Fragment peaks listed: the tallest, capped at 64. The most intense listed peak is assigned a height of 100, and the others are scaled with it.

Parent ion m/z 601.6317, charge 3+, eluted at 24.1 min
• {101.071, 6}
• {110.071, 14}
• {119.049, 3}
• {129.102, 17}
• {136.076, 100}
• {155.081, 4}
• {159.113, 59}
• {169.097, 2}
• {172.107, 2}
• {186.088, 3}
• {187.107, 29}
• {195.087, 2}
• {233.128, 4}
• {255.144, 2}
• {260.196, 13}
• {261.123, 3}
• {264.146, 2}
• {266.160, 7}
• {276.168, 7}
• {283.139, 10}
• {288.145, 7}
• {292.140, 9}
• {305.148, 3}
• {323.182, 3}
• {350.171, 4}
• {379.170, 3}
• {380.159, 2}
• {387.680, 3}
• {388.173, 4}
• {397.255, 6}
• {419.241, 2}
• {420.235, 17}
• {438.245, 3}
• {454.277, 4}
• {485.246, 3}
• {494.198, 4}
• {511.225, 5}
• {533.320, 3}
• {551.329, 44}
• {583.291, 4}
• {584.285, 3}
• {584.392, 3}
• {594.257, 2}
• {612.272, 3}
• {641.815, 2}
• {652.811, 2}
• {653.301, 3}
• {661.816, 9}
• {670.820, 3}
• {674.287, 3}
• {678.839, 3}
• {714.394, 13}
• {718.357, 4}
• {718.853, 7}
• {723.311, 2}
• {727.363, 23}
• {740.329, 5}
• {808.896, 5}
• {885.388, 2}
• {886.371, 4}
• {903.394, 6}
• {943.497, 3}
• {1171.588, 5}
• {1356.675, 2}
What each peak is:
260.196	y2
397.255	y3
454.277	y4
551.329	y5
276.168	y5²⁺
714.394	y6
943.497	y8
1171.588	y11
1356.675	y13
678.839	y13²⁺
727.363	y14²⁺
485.246	y14³⁺
808.896	y15²⁺
187.107	b2
350.171	b3
641.815	y12-NH3²⁺
718.357	y14-H2O²⁺
718.853	y14-NH3²⁺
169.097	b2-H2O
159.113	a2
155.081	int(PG)
186.088	int(GQ)
195.087	int(GH)
233.128	int(YP-CO)
261.123	int(YP)
266.160	int(HK)
283.139	int(PGQ)
292.140	int(PGH)
323.182	int(GHK)
420.235	int(PGHK)
511.225	int(PGQGGN)
101.071	immonium Q
110.071	immonium H
136.076	immonium Y
ID: SVYPGQGGNTQYPGHKI, probability 99%
Molecular formula: C80H119N23O25 | Error: -0.8 ppm | Intensity explained: 79% | Bonds covered: 10 of 16 | Measured neutral mass: 1801.873 Da | Order taken from the database: S1-V2, G5-Q6, G7-N9, T10-Q11, K16-I17

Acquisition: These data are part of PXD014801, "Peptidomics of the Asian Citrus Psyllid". organism=Diaphorina citri. The workflow contained no protease digestion step. Measurements were performed with Orbitrap Fusion Lumos as the instrument.